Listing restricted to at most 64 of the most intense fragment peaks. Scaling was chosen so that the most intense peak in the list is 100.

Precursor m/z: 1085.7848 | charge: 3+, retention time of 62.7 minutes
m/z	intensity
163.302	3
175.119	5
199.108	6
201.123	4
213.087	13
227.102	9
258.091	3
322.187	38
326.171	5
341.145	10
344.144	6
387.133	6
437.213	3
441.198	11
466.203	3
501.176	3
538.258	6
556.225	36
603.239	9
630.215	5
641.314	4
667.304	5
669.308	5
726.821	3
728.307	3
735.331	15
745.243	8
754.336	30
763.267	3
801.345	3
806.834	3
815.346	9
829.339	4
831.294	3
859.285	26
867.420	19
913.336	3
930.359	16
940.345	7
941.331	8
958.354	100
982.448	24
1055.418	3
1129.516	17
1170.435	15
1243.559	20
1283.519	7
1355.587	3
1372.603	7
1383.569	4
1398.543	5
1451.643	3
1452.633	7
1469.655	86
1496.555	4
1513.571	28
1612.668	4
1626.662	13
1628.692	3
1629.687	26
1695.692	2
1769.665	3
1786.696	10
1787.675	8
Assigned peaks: y1 +R at 175.119 | y2 +F at 322.187 | y3 +D at 437.213 | y4 +T at 538.258 | y5 +E at 667.304 | y6 +S at 754.336 | y7 +I at 867.420 | y8 +D at 982.448 | y9 +F at 1129.516 | y10 +N at 1243.559 | y11 +E at 1372.603 | y12 +P at 1469.655 | y12 2+ at 735.331 | y13 +C[Carbamidomethyl] at 1629.687 | y13 2+ at 815.346 | b5 at 630.215 | b6 +D at 745.243 | b7 +N at 859.285 | b8 +V at 958.354 | b10 +PD at 1170.435 | b11 +I at 1283.519 | b12 +D at 1398.543 | b13 +D at 1513.571 | b14 +I at 1626.662 | b15 +C[Carbamidomethyl] at 1786.696 | y11-NH3 at 1355.587 | y12-H2O at 1451.643 | y12-NH3 at 1452.633 | y12-NH3 2+ at 726.821 | y13-NH3 at 1612.668 | y13-NH3 2+ at 806.834 | b8-H2O at 940.345 | b8-NH3 at 941.331 | b13-NH3 at 1496.555 | b15-NH3 at 1769.665 | a7 at 831.294 | a8 at 930.359 | PE-CO internal at 199.108 | IS internal at 201.123 | PD internal at 213.087 | PE internal at 227.102 | C[Carbamidomethyl]P internal at 258.091 | PDI internal at 326.171 | PEN internal at 341.145 | DID internal at 344.144 | C[Carbamidomethyl]PE internal at 387.133 | PDID internal at 441.198 | HDNV internal at 466.203 | C[Carbamidomethyl]PEN internal at 501.176 | PDIDD internal at 556.225 | PENFD internal at 603.239 | PDIDDI internal at 669.308
Interpretation: DDFDHDNVPDIDDIC[Carbamidomethyl]PENFDISETDFR
Estimated confidence: 99%
PTMs: carbamidomethylation on C15 | Elemental formula: C138H195N35O55S | Mass error: +2.1 ppm | Explained intensity: 94% | Backbone bonds with an ion: 21 of 26 | Protein's organism: Mus musculus | Order not fixed by the main ion series: D1-H5, P9-D10

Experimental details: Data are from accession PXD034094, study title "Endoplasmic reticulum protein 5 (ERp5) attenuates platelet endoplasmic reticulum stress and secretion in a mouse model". In terms of species, the sample is from Mus musculus. Recorded for this sample: genotype: wild type; material: platelet releasate; treatment: thrombin 0.5 U/ml; time: 5 min; sex: male. The peptides come from proteins digested with trypsin. The peptide ions were fragmented by HCD; the mass spectrometer was Q Exactive HF.